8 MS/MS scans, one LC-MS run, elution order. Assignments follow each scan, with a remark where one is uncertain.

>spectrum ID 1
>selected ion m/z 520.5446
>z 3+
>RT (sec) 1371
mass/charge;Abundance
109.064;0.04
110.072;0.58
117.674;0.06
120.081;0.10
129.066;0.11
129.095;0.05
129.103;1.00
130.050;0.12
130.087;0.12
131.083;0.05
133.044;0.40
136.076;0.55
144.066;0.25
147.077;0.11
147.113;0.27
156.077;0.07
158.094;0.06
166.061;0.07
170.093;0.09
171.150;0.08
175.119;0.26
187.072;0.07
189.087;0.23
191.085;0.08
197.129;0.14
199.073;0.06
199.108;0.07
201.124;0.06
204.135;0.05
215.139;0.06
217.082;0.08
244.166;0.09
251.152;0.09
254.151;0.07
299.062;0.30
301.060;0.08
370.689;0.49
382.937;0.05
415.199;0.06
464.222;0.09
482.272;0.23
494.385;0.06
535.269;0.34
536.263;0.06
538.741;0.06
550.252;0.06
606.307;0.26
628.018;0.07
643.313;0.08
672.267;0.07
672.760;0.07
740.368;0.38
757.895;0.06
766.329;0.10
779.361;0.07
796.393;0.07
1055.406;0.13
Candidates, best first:
1) DTC(+57.02)KC(+57.02)EC(+57.02)ASC(+57.02)LR	highly likely
Calculated mass: 1558.5997 Da; Backbone bonds with an ion: 6 of 11; Precursor neutral mass: 1558.612 Da; Stretches of unproven order: D1-T2, C3-K4, C5-E6, S9-L11
Peaks accounted for:
175.119 → y1
535.269 → y4
606.307 → y5
766.329 → y6
1055.406 → y8
672.267 → y10++
217.082 → b2
158.094 → y1-NH3
199.073 → b2-H2O
189.087 → a2
133.044 → imm C(cam)

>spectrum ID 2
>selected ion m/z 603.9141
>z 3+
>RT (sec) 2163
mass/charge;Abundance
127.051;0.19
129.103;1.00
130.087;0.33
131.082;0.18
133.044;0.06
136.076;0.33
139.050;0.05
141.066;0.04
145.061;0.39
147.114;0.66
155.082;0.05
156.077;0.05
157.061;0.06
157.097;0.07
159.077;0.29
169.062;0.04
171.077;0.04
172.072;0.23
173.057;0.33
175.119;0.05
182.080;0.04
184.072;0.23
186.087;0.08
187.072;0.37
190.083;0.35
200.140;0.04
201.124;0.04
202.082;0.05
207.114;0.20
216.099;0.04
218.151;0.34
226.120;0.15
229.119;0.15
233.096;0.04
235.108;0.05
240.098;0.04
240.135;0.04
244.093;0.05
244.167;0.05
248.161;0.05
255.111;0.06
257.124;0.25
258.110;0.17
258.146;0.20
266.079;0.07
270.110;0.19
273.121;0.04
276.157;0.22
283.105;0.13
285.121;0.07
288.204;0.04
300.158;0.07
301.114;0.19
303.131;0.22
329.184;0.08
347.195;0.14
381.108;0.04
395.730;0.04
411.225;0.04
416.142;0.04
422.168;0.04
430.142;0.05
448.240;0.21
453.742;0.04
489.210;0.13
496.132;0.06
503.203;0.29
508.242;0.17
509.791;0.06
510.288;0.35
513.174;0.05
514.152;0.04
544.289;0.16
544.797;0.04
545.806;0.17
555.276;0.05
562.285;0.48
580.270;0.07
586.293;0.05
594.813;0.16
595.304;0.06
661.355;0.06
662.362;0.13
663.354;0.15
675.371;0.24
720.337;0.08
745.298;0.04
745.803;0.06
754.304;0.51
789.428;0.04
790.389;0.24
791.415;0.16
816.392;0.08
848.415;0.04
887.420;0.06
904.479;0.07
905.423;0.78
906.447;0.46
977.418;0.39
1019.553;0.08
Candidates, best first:
1) GSGTPGDC(+57.02)TPC(+57.02)GHDTYK	highly likely
Calculated mass: 1808.7094 Da; Backbone bonds with an ion: 7 of 16; Precursor neutral mass: 1808.720 Da; Stretches of unproven order: G1-S2, P5-T9, P10-C11, G12-D14, T15-Y16
Peaks accounted for:
147.114 → y1
411.225 → y3
720.337 → y6
977.418 → y8
489.210 → y8++
754.304 → y13++
145.061 → b2
202.082 → b3
303.131 → b4
129.103 → y1-H2O
130.087 → y1-NH3
508.242 → y4-H2O
745.298 → y13-H2O++
127.051 → b2-H2O
184.072 → b3-H2O
285.121 → b4-H2O
270.110 → PGD internal
430.142 → PGDC(+57.02) internal
133.044 → imm C(cam)
136.076 → imm Y
745.803 → y13-H2O++ iso1
Looks chimeric with: DGQDDINTEAK [z=2] - b2 173.057, y2 218.151, b3 301.114, y3 347.195, b4 416.142, y4 448.240, y5 562.285, y6 675.371, y8 905.423

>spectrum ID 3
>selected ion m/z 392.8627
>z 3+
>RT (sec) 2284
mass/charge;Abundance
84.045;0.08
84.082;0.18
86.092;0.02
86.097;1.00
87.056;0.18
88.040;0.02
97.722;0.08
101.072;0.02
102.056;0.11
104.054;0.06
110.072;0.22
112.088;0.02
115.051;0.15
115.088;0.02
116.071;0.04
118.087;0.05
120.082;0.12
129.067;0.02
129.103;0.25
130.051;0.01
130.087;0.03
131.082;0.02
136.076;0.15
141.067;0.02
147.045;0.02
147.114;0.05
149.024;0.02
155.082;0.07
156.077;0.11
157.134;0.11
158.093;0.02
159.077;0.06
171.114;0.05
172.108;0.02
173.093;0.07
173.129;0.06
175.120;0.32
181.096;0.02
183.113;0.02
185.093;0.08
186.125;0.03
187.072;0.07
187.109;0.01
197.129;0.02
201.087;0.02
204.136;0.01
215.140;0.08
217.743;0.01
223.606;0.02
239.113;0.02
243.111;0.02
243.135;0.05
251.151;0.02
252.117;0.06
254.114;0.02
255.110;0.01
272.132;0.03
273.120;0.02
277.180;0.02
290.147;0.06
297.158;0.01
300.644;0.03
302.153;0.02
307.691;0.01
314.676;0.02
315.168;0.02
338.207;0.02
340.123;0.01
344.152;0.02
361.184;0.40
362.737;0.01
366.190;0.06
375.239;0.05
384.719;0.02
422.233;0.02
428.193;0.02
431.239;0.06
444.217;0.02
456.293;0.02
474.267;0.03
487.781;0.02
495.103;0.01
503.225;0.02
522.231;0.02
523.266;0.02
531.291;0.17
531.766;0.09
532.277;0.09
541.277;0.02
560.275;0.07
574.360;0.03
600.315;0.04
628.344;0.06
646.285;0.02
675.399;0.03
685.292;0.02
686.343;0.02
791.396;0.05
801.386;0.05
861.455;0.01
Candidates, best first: not identified
Precursor neutral mass: 1175.566 Da

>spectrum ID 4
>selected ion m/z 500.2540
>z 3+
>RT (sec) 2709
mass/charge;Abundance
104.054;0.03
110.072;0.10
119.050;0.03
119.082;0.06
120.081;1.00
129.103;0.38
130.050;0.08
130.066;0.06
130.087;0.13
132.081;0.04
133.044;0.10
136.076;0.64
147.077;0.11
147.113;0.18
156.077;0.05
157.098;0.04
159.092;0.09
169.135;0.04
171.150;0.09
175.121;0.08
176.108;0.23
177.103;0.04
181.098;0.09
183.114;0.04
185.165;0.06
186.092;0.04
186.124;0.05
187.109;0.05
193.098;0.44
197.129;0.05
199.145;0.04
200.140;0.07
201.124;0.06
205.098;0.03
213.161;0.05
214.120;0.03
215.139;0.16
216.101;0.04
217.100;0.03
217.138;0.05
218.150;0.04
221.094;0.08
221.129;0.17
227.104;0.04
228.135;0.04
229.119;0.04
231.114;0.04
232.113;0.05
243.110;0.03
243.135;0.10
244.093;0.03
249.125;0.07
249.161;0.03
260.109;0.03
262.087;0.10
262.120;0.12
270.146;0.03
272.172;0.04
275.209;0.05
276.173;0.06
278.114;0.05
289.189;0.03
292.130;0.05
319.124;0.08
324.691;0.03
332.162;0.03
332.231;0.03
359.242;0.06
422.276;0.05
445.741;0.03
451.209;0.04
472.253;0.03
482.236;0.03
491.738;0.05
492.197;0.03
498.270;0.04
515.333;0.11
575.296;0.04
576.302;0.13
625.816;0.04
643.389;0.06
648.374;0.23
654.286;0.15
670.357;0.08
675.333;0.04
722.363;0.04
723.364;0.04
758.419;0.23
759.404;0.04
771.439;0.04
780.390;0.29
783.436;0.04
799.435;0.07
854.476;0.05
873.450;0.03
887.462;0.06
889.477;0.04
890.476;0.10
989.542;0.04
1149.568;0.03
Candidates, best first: no peptide assigned
Precursor neutral mass: 1497.740 Da
Seems to contain ions of: GYGFSAEAAK [z=2] - y1 147.113, y2 218.150, b2 221.094, b3 278.114, y3 289.189, y6 576.302, y7 723.364, y8 780.390

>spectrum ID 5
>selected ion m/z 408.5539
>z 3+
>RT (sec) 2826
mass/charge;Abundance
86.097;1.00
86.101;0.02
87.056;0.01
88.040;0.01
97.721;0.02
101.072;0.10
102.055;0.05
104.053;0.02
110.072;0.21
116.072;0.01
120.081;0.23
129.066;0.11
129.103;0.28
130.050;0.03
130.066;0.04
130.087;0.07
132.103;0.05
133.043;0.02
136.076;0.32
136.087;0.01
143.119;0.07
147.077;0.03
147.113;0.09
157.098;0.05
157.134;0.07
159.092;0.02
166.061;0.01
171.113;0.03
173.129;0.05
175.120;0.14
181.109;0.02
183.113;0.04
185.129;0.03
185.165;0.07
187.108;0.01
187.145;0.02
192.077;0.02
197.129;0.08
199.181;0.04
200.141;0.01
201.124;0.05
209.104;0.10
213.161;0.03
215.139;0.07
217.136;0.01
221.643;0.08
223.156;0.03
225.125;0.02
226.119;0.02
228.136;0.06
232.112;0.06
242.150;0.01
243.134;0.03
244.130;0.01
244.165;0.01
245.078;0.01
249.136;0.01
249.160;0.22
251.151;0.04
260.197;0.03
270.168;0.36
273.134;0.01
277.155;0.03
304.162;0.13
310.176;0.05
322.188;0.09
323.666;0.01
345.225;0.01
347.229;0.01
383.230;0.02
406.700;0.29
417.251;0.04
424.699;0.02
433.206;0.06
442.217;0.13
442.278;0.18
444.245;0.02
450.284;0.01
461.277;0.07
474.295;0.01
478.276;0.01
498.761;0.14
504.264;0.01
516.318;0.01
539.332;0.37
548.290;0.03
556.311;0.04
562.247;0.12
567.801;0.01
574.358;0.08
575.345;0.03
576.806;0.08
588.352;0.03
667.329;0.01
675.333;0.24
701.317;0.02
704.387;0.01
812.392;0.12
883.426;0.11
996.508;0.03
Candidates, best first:
1) AGIVAC(+57.02)FRSSR	about even
Precursor neutral mass: 1222.640 Da
Peaks accounted for:
175.120 → y1
812.392 → y6
406.700 → y6++
883.426 → y7
442.217 → y7++
548.290 → y9++
576.806 → y10++
129.066 → b2
242.150 → b3
433.206 → y7-H2O++
567.801 → y10-H2O++
101.072 → a2
86.097 → imm L/I
120.081 → imm F
133.043 → imm C(cam)

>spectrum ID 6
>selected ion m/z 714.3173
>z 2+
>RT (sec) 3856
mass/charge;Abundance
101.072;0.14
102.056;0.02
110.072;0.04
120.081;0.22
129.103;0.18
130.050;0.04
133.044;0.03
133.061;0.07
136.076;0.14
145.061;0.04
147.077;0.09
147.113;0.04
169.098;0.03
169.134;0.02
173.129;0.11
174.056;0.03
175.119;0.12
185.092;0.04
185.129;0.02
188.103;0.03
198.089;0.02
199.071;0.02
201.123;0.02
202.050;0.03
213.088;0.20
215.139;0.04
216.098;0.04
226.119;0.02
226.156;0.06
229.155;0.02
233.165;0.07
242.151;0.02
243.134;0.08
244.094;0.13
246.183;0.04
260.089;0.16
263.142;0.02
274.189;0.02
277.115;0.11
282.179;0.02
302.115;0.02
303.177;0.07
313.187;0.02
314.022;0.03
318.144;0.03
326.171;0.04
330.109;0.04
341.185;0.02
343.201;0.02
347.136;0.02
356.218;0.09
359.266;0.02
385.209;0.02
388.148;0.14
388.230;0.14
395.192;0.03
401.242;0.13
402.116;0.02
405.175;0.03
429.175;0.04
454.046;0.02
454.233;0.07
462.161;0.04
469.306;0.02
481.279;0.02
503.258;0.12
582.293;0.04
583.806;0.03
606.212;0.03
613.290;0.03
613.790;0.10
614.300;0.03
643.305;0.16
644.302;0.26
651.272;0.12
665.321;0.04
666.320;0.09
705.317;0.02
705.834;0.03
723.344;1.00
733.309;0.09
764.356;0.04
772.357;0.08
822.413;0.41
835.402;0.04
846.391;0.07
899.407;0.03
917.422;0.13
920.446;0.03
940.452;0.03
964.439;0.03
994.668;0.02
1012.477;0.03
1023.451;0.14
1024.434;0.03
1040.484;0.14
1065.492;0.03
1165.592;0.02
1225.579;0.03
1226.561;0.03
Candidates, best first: not identified
Precursor neutral mass: 1426.620 Da
Seems to contain ions of: QSFTEAIGEC(+57.02)SAK [z=2] - y1 147.113, b2 216.098, y6 651.272, y7 764.356, y8 835.402, y9 964.439, y10 1065.492

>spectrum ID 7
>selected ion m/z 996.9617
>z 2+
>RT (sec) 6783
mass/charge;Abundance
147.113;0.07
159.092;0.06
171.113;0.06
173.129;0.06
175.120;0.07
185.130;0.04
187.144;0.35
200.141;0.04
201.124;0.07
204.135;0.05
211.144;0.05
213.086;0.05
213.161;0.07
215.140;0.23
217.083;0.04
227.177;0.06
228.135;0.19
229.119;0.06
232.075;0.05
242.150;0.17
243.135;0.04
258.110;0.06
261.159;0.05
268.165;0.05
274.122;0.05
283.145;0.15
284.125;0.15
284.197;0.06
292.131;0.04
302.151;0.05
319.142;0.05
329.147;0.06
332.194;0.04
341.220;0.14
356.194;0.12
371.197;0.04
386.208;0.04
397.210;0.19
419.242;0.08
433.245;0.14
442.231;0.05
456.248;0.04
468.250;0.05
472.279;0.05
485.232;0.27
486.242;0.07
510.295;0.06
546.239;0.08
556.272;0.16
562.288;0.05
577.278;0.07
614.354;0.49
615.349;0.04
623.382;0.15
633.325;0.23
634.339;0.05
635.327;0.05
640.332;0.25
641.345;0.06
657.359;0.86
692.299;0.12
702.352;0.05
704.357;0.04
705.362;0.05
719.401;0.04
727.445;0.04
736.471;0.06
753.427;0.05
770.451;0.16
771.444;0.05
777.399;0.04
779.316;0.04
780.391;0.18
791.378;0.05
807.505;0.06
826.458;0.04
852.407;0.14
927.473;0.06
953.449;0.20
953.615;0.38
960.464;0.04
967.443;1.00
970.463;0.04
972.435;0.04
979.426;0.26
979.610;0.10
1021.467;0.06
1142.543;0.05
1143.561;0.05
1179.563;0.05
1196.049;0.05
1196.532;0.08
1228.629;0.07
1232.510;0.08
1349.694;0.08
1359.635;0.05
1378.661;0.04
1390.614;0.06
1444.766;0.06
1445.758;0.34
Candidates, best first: no reliable match
Precursor neutral mass: 1991.909 Da

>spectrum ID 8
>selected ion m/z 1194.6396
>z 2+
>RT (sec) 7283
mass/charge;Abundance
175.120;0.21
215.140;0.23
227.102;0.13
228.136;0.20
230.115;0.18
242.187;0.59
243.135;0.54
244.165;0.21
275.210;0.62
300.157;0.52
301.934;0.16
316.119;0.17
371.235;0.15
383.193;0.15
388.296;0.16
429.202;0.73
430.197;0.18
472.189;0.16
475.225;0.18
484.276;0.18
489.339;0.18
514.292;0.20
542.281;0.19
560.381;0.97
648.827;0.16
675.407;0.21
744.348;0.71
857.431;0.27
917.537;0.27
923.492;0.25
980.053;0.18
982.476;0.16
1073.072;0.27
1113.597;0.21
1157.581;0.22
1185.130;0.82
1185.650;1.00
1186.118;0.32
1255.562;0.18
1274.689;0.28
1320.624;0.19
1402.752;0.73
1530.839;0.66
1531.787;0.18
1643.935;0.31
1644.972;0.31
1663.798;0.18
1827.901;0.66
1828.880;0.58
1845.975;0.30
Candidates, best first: no confident match
Precursor neutral mass: 2387.265 Da

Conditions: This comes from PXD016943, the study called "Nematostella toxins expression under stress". The sample under study is from Nematostella vectensis. Sample details: material: whole polyps (3 females pooled); strain: North Carolina population; treatment: control (20 °C, normal conditions). The digestion used trypsin. Recorded with HCD fragmentation (instrument: Q Exactive).